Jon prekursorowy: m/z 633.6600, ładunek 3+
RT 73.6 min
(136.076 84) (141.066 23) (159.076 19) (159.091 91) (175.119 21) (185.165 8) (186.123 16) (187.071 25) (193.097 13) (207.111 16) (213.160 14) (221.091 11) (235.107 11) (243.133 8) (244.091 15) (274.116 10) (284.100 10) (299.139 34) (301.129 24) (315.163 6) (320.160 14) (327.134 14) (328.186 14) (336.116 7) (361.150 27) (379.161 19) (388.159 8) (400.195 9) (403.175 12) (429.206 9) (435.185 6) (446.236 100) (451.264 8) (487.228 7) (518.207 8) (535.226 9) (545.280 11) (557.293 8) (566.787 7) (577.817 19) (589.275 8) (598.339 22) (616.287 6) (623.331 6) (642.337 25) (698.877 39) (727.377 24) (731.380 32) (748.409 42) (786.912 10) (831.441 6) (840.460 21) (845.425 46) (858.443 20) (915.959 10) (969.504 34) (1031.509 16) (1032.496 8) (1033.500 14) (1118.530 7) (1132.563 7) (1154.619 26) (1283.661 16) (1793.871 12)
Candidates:
#1 YYLDVLVSDASKPSWR (90%)
Modifications: none
Chemical formula: C88H131N21O26
Mass error: +0.4 ppm
Matched intensity: 26%
Cleavages seen: 7 of 15
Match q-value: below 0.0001
Source protein: tRNA (guanine(10)-N(2))-methyltransferase TRMT11 (TRMT11, Q7Z4G4)
Location: 282-297
Organism: Homo sapiens
Observed mass: 1897.958 Da
Stretches of unproven order: L3-V5, S8-D9, A10-K12, P13-W15
Assigned peaks: imm. W (159.091); imm. Y (136.076); a2+ (299.139); y1+ (175.119); b2+ (327.134); y9+ (1033.500); y5-H2O++ (328.186); y4+ (545.280); y14++ (786.912); y10++ (566.787); y10+ (1132.563); y7+ (831.441); y11++ (623.331)
Probably co-isolated: ADGYVLEGKELEFYLR, 3+, precursor 634.66. Ions: b2+ (187.071); b3+ (244.091); y3+ (451.264); y5+ (727.377); y6+ (840.460); y7+ (969.504); y9+ (1154.619); y10+ (1283.661)

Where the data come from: The sample was taken from Homo sapiens. Conditions of this sample: strain: HEK293; material: cell lysate; extract: GFP-Trap affinity pull-down. Protease for the digest: trypsin. Measured on Q Exactive HF-X (HCD).